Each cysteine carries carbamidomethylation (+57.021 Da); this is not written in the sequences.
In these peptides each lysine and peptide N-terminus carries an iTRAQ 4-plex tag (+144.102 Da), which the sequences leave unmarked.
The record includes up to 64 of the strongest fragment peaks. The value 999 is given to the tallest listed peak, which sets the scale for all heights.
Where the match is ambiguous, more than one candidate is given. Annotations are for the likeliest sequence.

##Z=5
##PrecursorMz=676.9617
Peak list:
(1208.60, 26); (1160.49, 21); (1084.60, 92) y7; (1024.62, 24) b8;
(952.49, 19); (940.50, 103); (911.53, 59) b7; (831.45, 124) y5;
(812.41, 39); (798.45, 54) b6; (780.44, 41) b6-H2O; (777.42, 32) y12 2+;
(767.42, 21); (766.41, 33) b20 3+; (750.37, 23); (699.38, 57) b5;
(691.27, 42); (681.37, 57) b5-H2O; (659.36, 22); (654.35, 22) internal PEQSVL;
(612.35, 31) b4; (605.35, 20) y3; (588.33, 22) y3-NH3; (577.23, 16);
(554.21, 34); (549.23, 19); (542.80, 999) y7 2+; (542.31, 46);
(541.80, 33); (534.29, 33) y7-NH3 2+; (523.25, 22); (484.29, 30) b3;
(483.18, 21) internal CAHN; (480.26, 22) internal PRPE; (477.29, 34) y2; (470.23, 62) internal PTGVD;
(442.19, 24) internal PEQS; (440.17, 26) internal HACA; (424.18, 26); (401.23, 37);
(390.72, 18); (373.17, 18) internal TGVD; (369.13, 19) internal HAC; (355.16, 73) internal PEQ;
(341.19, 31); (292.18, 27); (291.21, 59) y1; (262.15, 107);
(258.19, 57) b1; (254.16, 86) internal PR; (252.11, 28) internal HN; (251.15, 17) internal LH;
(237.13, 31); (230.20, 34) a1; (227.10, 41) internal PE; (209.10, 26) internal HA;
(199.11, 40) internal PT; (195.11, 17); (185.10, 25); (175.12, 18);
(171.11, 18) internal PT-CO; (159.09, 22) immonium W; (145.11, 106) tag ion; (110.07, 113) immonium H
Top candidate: IPEQSVLLLHACAHNPTGVDPRPEQWK, probability 99%
Molecular formula: C145[13C]6H238N42[15N]2O42S | Explained intensity: 77% | Precursor neutral mass: 3379.772 Da

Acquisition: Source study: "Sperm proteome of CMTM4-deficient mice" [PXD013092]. This one is from Mus musculus. Experimental condition: material: sperm; itraq mix: Cmtm4 knockout and wild type. For digestion, trypsin was used. Run on Q Exactive.